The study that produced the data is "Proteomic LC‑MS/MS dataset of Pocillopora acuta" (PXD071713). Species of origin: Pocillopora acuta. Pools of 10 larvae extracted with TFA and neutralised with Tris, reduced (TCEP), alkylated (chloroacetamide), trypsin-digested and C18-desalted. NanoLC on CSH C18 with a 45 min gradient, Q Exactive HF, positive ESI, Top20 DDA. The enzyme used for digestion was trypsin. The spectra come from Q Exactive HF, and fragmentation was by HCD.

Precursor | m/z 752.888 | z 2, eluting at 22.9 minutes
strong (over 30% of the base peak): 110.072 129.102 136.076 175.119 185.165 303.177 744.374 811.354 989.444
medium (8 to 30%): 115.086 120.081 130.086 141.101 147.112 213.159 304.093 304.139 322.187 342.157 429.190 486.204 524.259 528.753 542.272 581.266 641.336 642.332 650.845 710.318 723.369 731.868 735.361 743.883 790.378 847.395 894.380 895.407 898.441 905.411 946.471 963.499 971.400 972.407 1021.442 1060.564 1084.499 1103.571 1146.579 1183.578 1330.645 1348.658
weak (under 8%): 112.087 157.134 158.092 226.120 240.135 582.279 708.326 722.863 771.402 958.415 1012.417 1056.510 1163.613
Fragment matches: 110.072 = imm(H) | 112.087 = imm(R-NH3) | 120.081 = imm(F) | 158.092 = y1-NH3 | 175.119 = y1 | 342.157 = b3 | 429.190 = b4 | 524.259 = b5-H2O | 542.272 = b5 | 641.336 = b6 | 642.332 = y10-NH3^2 | 650.845 = y10^2 | 743.883 = precursor-H2O^2 | 744.374 = precursor-NH3^2 | 847.395 = y6-NH3 | 898.441 = b8 | 946.471 = y7-NH3 | 963.499 = y7 | 1146.579 = y9-NH3 | 1163.613 = y9 | 1330.645 = b11
Plausible peptides: {"FGHSLVQEEFRR": 0.98}
Modified residues: none | Chemical formula: C67H101N21O19 | Monoisotopic mass: 1503.7583 Da | Explained intensity: 38% | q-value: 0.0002 | Neutral mass: 1503.761 Da | Order not shown by the fragments: F1-G2, Q7-E8, E9-R11